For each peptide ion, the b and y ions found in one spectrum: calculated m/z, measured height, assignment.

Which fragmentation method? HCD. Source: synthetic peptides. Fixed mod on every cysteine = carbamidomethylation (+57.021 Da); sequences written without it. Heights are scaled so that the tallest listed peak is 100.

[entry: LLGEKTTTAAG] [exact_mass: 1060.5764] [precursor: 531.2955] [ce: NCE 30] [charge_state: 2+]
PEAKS
- [147.076,53] y2
- [218.114,7] y3
- [227.175,54] b2
- [284.197,5] b3
- [413.239,5] b4
- [422.742,3] b8^2
- [458.261,8] b9^2
- [493.779,4] b10^2
- [541.334,2] b5
- [649.352,8] y7
- [778.394,3] y8
- [835.416,100] y9
- [844.477,17] b8
- [915.515,60] b9
- [948.500,15] y10
$$$$

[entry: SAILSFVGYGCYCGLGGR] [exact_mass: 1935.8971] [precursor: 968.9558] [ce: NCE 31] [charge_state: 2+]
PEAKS
- [159.076,5] b2
- [175.119,7] y1
- [232.140,4] y2
- [272.160,41] b3
- [289.162,13] y3
- [385.245,9] b4
- [402.246,3] y4
- [459.267,8] y5
- [472.277,6] b5
- [619.298,7] y6
- [659.787,2] y12^2
- [718.413,2] b7
- [733.321,2] y13^2
- [782.361,7] y7
- [942.392,9] y8
- [995.520,1] b10
- [999.414,44] y9
- [1162.477,23] y10
- [1219.498,100] y11
- [1318.567,40] y12
- [1465.635,20] y13
- [1552.667,25] y14
- [1665.751,5] y15
$$$$

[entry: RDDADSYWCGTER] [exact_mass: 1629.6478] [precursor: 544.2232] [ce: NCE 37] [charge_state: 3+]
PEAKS
- [175.119,29] y1
- [272.135,4] b2
- [304.162,4] y2
- [311.634,4] y5^2
- [387.162,18] b3
- [405.209,5] y3
- [458.199,9] b4
- [462.231,68] y4
- [505.204,2] b8^2
- [573.226,61] b5
- [587.235,2] y9^2
- [622.261,100] y5
- [660.258,58] b6
- [808.341,47] y6
- [823.322,46] b7
- [1009.401,7] b8
$$$$

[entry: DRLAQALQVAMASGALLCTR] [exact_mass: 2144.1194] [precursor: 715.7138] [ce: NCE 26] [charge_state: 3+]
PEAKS
- [175.119,4] y1
- [276.167,9] y2
- [328.180,3] b6^2
- [384.722,16] b7^2
- [385.219,5] b3
- [436.197,45] y3
- [448.751,43] b8^2
- [474.750,3] y9^2
- [498.285,73] b9^2
- [533.804,100] b10^2
- [540.270,5] y10^2
- [549.281,52] y4
- [584.315,6] b5
- [599.324,35] b11^2
- [634.843,34] b12^2
- [655.352,19] b6
- [662.365,36] y5
- [678.359,12] b13^2
- [706.869,9] b14^2
- [733.403,27] y6
- [742.388,21] b15^2
- [768.436,21] b7
- [790.424,87] y7
- [798.930,6] b16^2
- [877.456,91] y8
- [896.495,43] b8
- [948.493,58] y9
- [995.563,17] b9
- [1066.600,34] b10
- [1079.534,36] y10
- [1150.571,21] y11
- [1197.641,5] b11
- [1249.639,6] y12
- [1268.678,4] b12
$$$$

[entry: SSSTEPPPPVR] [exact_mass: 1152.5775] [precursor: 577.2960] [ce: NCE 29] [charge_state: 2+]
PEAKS
- [175.071,4] b2
- [283.176,5] y5^2
- [331.703,33] y6^2
- [363.151,1] b4
- [371.240,2] y3
- [468.293,6] y4
- [492.194,3] b5
- [565.346,12] y5
- [662.398,100] y6
- [791.441,7] y7
- [892.489,3] y8
- [979.521,2] y9
$$$$

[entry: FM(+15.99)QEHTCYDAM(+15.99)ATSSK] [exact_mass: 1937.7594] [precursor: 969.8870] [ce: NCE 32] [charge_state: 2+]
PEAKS
- [147.113,38] y1
- [234.145,69] y2
- [295.111,68] b2
- [321.177,100] y3
- [422.225,98] y4
- [423.170,30] b3
- [493.262,74] y5
- [552.212,53] b4
- [614.724,21] b9^2
- [640.297,28] y6
- [650.242,48] b10^2
- [689.271,50] b5
- [694.284,33] y12^2
- [711.334,59] y7
- [723.760,20] b11^2
- [790.319,43] b6
- [826.361,31] y8
- [989.424,24] y9
- [1113.413,25] b8
- [1149.455,53] y10
- [1228.440,50] b9
- [1250.503,70] y11
- [1299.477,53] b10
- [1517.549,19] b12
$$$$

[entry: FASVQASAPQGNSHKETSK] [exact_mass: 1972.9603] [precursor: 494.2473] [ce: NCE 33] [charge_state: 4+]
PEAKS
- [147.113,5] y1
- [219.113,11] b2
- [234.145,6] y2
- [306.145,7] b3
- [335.193,8] y3
- [404.870,47] y11^3
- [405.213,33] b4
- [428.549,2] y12^3
- [464.235,8] y4
- [481.239,1] y14^3
- [494.246,15] y9^2
- [533.272,9] b5
- [558.276,11] y10^2
- [592.330,7] y5
- [604.309,4] b6
- [606.802,100] y11^2
- [642.321,11] y12^2
- [685.837,6] y13^2
- [691.341,2] b7
- [721.355,5] y14^2
- [729.389,2] y6
- [816.421,4] y7
- [930.464,2] y8
- [987.489,18] b10
- [1115.544,3] y10
- [1212.597,2] y11
$$$$

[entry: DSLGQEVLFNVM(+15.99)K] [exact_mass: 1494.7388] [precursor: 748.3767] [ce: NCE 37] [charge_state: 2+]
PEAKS
- [147.113,23] y1
- [203.066,53] b2
- [294.148,100] y2
- [316.150,18] b3
- [373.172,21] b4
- [393.217,44] y3
- [501.230,6] b5
- [507.260,59] y4
- [630.273,12] b6
- [654.328,58] y5
- [729.341,4] b7
- [767.412,46] y6
- [842.425,2] b8
- [866.480,20] y7
- [995.523,16] y8
- [1123.582,2] y9
- [1180.603,10] y10
$$$$

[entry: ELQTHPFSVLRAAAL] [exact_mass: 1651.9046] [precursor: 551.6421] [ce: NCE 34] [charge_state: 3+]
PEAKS
- [132.102,47] y1
- [203.139,14] y2
- [243.134,7] b2
- [371.193,2] b3
- [501.314,21] y5
- [522.814,14] y10^2
- [591.343,7] y11^2
- [614.398,44] y6
- [641.867,5] y12^2
- [705.896,10] y13^2
- [713.467,15] y7
- [725.894,3] b13^2
- [761.412,3] b14^2
- [762.438,4] y14^2
- [800.499,36] y8
- [947.567,13] y9
- [1044.620,100] y10
- [1181.679,4] y11
$$$$

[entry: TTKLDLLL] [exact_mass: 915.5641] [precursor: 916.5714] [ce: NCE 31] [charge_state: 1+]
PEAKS
- [203.103,8] b2
- [331.198,26] b3
- [444.282,63] b4
- [559.309,93] b5
- [672.393,100] b6
- [714.476,22] y6
- [785.477,95] b7
$$$$